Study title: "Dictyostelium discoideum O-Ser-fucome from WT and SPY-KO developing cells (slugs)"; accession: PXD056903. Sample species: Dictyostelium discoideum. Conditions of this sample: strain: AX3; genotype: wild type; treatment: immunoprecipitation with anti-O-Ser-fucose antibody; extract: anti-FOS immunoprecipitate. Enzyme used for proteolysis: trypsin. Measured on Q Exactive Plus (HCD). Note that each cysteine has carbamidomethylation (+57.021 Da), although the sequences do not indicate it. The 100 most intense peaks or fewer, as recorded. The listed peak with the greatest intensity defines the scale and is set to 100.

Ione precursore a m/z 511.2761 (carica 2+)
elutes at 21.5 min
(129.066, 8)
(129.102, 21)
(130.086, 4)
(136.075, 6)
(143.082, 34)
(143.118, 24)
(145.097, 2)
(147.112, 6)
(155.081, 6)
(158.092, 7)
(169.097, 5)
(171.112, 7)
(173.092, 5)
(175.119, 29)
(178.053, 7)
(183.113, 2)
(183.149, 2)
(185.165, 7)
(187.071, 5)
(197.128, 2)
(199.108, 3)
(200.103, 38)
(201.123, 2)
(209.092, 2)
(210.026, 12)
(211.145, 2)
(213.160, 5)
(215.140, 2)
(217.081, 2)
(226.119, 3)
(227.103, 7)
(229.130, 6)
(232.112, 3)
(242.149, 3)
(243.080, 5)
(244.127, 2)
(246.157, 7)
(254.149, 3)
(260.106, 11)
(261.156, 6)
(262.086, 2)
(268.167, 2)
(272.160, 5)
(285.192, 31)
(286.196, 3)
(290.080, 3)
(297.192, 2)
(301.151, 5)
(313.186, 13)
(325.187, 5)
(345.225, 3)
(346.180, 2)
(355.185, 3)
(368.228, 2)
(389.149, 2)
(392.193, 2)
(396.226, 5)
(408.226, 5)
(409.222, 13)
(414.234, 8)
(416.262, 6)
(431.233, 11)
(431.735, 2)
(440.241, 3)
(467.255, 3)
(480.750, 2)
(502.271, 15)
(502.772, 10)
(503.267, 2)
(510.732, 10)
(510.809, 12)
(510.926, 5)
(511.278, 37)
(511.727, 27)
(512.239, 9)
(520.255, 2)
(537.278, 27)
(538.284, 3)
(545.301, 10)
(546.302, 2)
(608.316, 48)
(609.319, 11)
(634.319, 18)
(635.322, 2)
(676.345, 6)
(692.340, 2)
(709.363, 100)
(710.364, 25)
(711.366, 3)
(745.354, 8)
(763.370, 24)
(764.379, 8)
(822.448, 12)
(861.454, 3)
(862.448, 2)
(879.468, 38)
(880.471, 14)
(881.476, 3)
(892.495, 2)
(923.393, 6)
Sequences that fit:
- AAGLTAQYAR | 99%
Precursor mass error: +2.4 ppm
Share of listed intensity explained: 67%
From protein: Large ribosomal subunit protein eL13 (rpl13, Q54E20)
Taxon: Dictyostelium discoideum
Precursor neutral mass: 1020.538 Da
Ions assigned: internal AG 129.066, immonium Y 136.075, b2 143.082, internal GL-CO 143.118, internal TA-CO 145.097, internal TA-H2O 155.081, y1-NH3 158.092, internal GL 171.112, internal TA 173.092, y1 175.119, internal LT-H2O 197.128, b3 200.103, internal LT 215.140, y2-NH3 229.130, internal AGL 242.149, y2 246.157, internal GLT-H2O 254.149, internal GLT 272.160, a4 285.192, a4 13C 286.196, internal TAQ 301.151, b4 313.186, y6-H2O^2+ 346.180, y6^2+ 355.185, y3-NH3 392.193, b5-H2O 396.226, y3 409.222, b5 414.234, y8-H2O^2+ 431.233, y8-H2O^2+ 13C 431.735, y8^2+ 440.241, parent-H2O^2+ 502.271, parent-H2O^2+ 13C 502.772, parent^2+ 511.278, y4-NH3 520.255, y4 537.278, y4 13C 538.284, y5 608.316, y5 13C 609.319, y6-NH3 692.340, y6 709.363, y6 13C 710.364, y6 13C2 711.366, y7 822.448, y8-H2O 861.454, y8 879.468, y8 13C 880.471, y8 13C2 881.476